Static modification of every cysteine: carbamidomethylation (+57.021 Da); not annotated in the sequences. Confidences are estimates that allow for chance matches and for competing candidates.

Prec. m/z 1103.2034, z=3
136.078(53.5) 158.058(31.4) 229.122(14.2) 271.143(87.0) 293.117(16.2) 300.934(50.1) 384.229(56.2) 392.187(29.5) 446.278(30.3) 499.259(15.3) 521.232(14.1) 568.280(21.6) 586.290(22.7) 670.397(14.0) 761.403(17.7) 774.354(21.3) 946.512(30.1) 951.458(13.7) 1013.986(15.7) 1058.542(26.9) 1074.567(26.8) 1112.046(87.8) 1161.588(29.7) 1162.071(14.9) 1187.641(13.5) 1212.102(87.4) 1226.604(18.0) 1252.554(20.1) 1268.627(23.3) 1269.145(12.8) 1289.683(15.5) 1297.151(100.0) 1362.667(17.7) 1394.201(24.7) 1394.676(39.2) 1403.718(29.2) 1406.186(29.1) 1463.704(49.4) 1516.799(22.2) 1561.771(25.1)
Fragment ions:
ion	m/z
y8	951.458
y11 +GDE	1252.554
y14 +PVL	1561.771
b2 +LD	229.122
b3 +Y	392.187
b4 +E	521.232
imm Y	136.078
Putative peptide: LDYEPYIYFEHYLPVLGDESSLEQMEK
Posterior probability: 60%

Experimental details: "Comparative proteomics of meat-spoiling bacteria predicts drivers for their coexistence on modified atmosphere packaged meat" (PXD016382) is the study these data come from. Experimental condition: material: bacterial cells; medium: meat simulation medium; time: exponential growth phase. Enzyme: trypsin. MS instrument: Q Exactive HF-X | fragmentation: HCD.